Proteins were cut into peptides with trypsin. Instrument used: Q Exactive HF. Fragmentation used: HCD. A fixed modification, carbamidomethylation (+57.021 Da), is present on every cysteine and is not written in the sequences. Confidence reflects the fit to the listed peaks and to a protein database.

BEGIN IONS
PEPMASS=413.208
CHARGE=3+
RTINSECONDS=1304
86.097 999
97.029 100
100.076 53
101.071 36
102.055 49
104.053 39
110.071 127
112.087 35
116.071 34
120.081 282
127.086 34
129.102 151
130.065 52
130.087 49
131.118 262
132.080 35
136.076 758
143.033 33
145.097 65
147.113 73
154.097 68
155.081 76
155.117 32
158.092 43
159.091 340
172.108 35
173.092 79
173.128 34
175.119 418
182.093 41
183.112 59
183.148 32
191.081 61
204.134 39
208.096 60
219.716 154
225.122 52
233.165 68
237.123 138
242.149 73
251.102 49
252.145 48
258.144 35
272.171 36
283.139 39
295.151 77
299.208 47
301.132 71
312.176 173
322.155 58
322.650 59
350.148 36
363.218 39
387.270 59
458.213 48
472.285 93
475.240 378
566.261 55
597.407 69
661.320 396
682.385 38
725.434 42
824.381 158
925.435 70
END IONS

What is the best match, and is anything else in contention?
LQATYWYHR, near certain, 99%

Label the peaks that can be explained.
175.119 y1+ +R, 312.176 y2+ +H, 475.240 y3+ +Y, 661.320 y4+ +W, 824.381 y5+ +Y, 925.435 y6+ +T, 242.149 b2+ +LQ, 158.092 y1-NH3+, 295.151 y2-NH3+, 458.213 y3-NH3+, 322.650 y4-NH3++, 225.122 b2-NH3+, 145.097 AT-CO internal, 155.081 AT-H2O internal, 173.092 AT internal, 301.132 YH internal, 322.155 YW-CO internal, 350.148 YW internal, 86.097 immonium L/I, 101.071 immonium Q, 110.071 immonium H, 112.087 immonium R-NH3, 136.076 immonium Y, 159.091 immonium W

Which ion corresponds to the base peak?
It is immonium L/I at m/z 86.097: the immonium ion of leucine or isoleucine.

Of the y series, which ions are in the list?
y1, y2, y3, y4, y5 and y6.